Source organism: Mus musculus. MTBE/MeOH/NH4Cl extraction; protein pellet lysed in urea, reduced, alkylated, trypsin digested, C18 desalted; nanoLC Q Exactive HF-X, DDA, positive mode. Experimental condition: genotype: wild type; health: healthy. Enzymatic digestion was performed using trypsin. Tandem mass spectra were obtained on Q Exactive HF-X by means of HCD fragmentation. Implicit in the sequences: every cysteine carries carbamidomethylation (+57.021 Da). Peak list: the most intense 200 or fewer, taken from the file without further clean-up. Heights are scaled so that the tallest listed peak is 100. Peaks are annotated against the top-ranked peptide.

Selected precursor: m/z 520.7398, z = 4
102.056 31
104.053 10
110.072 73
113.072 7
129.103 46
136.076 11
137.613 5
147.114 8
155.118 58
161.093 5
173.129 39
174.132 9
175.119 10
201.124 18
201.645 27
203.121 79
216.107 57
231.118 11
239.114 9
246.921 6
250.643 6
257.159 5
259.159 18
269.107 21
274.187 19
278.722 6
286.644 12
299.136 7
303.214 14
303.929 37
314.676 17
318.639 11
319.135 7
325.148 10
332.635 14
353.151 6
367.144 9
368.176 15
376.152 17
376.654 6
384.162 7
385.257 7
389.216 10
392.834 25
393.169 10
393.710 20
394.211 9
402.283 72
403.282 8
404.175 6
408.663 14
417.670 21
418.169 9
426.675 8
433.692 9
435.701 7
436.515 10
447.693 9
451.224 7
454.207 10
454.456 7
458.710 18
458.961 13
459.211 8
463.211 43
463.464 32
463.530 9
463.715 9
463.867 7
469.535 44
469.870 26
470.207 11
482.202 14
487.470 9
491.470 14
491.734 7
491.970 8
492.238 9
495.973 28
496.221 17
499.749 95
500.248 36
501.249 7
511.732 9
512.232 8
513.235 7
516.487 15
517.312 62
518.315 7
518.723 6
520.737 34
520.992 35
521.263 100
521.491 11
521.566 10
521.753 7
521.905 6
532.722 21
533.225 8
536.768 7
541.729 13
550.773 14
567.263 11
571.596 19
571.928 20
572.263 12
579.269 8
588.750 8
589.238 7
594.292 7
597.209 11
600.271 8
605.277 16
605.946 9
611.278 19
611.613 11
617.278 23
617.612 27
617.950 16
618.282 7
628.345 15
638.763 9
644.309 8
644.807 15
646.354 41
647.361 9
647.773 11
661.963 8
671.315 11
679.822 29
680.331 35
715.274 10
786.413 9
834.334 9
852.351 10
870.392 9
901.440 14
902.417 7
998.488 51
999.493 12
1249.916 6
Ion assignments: 102.056 is imm. E, 104.053 is imm. M, 110.072 is imm. H, 129.103 is y1-H2O, 147.114 is y1, 201.645 is y3^2+, 203.121 is a2, 231.118 is b2, 239.114 is internal HT, 250.643 is y4-NH3^2+, 259.159 is y4^2+, 269.107 is internal MH, 303.214 is y2, 314.676 is y5-H2O^2+, 368.176 is b3, 385.257 is y3-NH3, 393.710 is y7^2+, 394.211 is y7^2+ isotope, 402.283 is y3, 447.693 is b7^2+, 451.224 is y8^2+, 463.211 is y16^4+, 463.464 is y16^4+ isotope, 463.715 is y16^4+ 2nd isotope, 482.202 is b8-H2O^2+, 495.973 is y17^4+, 496.221 is y17^4+ isotope, 499.749 is y9^2+, 500.248 is internal EDVR, 501.249 is internal EDVR isotope, 516.487 is precursor-NH3^4+, 517.312 is y4, 518.315 is y4 isotope, 520.737 is precursor^4+, 520.992 is precursor^4+ isotope, 532.722 is b9-H2O^2+, 533.225 is b9-H2O^2+ isotope, 541.729 is b9^2+, 571.596 is y15^3+, 571.928 is y15^3+ isotope, 572.263 is y15^3+ 2nd isotope, 579.269 is b5-H2O, 617.278 is y16^3+, 617.612 is y16^3+ isotope, 617.950 is y16^3+ 2nd isotope, 618.282 is y16^3+ 3rd isotope, 628.345 is y5-H2O, 638.763 is b11-H2O^2+, 646.354 is y5, 647.361 is y5 isotope, 647.773 is b11^2+, 786.413 is y7, 901.440 is y8, 998.488 is y9, 999.493 is y9 isotope
ID: VMHTQCHSTPDS[Dehydrated]AEDVRK, low, 60% / VMHTQCHSTPDSAE[Dehydrated]DVRK, very low, 30%
These differ only in where the modification sits.
Observed mass: 2078.930 Da